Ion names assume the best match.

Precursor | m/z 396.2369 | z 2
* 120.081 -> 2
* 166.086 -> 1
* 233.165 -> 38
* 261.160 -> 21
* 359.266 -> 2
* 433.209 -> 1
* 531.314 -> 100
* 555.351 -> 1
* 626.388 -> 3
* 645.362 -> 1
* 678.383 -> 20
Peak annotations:
y3 +IVK: 359.27
y5 +GD: 531.31
y6 +F: 678.38
b2 +LF: 261.16
b4 +GD: 433.21
b6 +IV: 645.36
a2: 233.17
imm(F): 120.08
Ranking:
* LFGDIVK | 50%
* LFGDLVK | 50%
Neutral mass: 790.459 Da

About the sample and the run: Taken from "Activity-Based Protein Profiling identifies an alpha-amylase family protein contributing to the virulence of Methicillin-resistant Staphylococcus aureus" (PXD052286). This sample is of Staphylococcus aureus origin. Conditions of this sample: strain: USA300 JE2; material: cells; medium: tryptic soy agar with 100 mM MgCl2; time: 24 h growth; extract: streptavidin enrichment of probe-labelled proteins. The peptides result from digestion with trypsin. Note that the data were acquired on LTQ Orbitrap with CID fragmentation.